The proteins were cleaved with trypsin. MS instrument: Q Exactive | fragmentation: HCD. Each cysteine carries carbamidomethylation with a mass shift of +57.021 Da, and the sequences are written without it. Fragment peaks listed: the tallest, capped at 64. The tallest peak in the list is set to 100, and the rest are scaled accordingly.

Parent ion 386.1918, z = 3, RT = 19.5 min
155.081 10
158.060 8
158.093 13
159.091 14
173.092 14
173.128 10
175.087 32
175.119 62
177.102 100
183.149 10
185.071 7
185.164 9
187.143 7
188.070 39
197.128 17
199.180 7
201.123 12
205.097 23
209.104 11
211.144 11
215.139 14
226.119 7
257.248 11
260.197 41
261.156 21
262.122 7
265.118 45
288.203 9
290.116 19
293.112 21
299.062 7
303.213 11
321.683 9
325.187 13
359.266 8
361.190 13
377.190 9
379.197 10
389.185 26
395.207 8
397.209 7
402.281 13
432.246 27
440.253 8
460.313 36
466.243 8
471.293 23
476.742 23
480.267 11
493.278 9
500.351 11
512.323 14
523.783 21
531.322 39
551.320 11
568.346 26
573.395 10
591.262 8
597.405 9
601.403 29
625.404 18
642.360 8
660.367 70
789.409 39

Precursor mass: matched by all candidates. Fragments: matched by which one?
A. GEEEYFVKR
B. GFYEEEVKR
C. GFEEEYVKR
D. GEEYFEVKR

Option B, GFYEEEVKR.

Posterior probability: 0.99
Peak assignments: {"a2": 177.102, "y5": 660.367, "y1": 175.119, "y4": 531.322, "y6": 789.409, "b2": 205.097, "y7^2": 476.742, "y3": 402.281, "y1-NH3": 158.093, "y2": 303.213, "y5-H2O^2": 321.683, "y6^2": 395.207, "y5-H2O": 642.360}